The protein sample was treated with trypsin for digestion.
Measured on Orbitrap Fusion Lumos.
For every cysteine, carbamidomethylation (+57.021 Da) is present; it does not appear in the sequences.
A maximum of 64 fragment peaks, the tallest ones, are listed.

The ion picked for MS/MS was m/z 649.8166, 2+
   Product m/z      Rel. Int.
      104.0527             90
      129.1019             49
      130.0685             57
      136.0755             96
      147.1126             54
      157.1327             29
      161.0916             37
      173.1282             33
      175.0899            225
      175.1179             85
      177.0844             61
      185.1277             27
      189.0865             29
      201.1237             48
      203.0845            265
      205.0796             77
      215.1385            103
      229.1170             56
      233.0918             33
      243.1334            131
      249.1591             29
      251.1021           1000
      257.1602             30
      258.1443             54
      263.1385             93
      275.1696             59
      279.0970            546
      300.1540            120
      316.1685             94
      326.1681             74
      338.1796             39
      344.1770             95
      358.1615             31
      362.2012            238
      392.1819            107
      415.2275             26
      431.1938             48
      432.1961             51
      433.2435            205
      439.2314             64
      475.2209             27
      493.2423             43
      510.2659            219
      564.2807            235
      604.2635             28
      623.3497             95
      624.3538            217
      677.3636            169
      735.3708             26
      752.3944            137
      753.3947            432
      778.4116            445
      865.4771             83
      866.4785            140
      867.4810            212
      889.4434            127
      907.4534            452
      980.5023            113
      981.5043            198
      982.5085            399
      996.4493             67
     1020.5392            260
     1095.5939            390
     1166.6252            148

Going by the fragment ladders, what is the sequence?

Taking the precursor at m/z 649.8166 with its charge of 2+, we get a neutral mass of 1297.619 Da.

y ions, from the C-terminus, starting at water plus a proton (19.018):
y1 147.1126: +128.0948 = K
y2 275.1696: +128.0570 = Q
y3 362.2012: +87.0316 = S
y4 433.2435: +71.0423 = A
y5 564.2807: +131.0372 = M
y6 677.3636: +113.0829 = L/I
y7 778.4116: +101.0480 = T
y8 907.4534: +129.0418 = E
y9 1020.5392: +113.0858 = L/I
The last y ion falls 278.09 short of MH+, which corresponds to a gap that may be D + Y, or M + M(+15.99) (this step gives no order)

b ions: N-terminus first, starting mass one proton (1.007):
b2 279.0970: +278.0897 = a gap that may be D + Y, or F + M, or M + M(+15.99) (this step gives no order)
b3 392.1819: +113.0849 = L/I

From these steps alone: [gap 278.0897]LETLMASQK. Mass does not tell L from I, so L stands for either.

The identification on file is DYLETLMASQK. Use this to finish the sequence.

DY accounts for the 278.0897 gap (calc. 278.090).
Calculated mass 1297.622 Da; observed 1297.619 Da.

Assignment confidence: 0.99
Fragment assignments:
a2: 251.1021
b2: 279.0970
y8: 907.4534
y7: 778.4116
internal MA: 203.0845
y9: 1020.5392
y3: 362.2012
y5: 564.2807
internal MA-CO: 175.0899
y4: 433.2435
y6: 677.3636
internal LE: 243.1334
y8-H2O: 889.4434
b3: 392.1819
internal TL: 215.1385
immonium Y: 136.0755
internal LMA: 316.1685
immonium M: 104.0527
y2: 275.1696
y2-NH3: 258.1443
y1: 147.1126
y1-H2O: 129.1019
y2-H2O: 257.1602
b5-H2O: 604.2635
internal ETLM: 475.2209
y4-H2O: 415.2275